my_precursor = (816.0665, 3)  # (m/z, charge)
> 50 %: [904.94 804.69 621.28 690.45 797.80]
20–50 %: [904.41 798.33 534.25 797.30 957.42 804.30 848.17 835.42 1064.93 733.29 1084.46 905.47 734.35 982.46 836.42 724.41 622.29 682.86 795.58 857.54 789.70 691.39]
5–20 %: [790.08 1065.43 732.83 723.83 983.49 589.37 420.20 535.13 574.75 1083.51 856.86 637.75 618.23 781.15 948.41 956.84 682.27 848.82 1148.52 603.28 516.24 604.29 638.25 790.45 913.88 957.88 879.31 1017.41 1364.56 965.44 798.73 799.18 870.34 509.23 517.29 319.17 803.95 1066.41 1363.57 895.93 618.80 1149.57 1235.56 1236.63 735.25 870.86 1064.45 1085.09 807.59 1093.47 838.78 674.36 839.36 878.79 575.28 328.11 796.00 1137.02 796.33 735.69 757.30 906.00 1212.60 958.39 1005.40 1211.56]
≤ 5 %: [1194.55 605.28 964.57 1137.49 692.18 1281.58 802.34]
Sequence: [+304.2071]-GGGLTPDDMSGATFTISNTGSR
ID confidence: confident
PTMs: a TMTpro tag on the N-terminus
Calculated monoisotopic mass: 2445.1767 Da
Precursor error: +0.4 ppm
Explained intensity: 46%
Bond coverage: 13 of 21
Source protein: Dihydrolipoamide acetyltransferase component of pyruvate dehydrogenase complex (KY5_2166, A0A291Q6W9)
Species: Streptomyces formicae
Observed mass: 2445.178 Da
Residues the ladder does not order: G1-L4, P6-D8, G11-A12, G20-R22
Peak identities:
319.17,y3
420.20,y4
516.24,y5-H2O
534.25,y5
535.13,y5 13C
589.37,b4
603.28,y6-H2O
621.28,y6
622.29,y6 13C
637.75,b11-H2O^2
682.27,b12^2
690.45,b5
691.39,b5 13C
723.83,b13-H2O^2
733.29,b13^2
734.35,y7
735.25,y7 13C
797.30,b14-H2O^2
835.42,y8
848.17,b15-H2O^2
856.86,b15^2
878.79,y17^2
904.41,b16-H2O^2
957.42,b17^2
964.57,y9-H2O
965.44,y9-NH3
982.46,y9
983.49,y9 13C
1017.41,b8
1064.93,b19^2
1083.51,y10
1148.52,b9
1149.57,b9 13C
1194.55,y12-NH3
1211.56,y12
1235.56,b10
1236.63,b10 13C
1281.58,y13-NH3
1363.57,b12

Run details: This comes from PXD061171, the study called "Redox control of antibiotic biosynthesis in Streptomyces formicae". Sample from Streptomyces formicae. Experimental condition: material: whole-cell biomass; medium: SFM agar; time: 5 days growth. Digestion of the proteins employed trypsin. Instrument: Orbitrap Eclipse; fragmentation: CID. Fragment masses are of low resolution, good to about 0.5 m/z.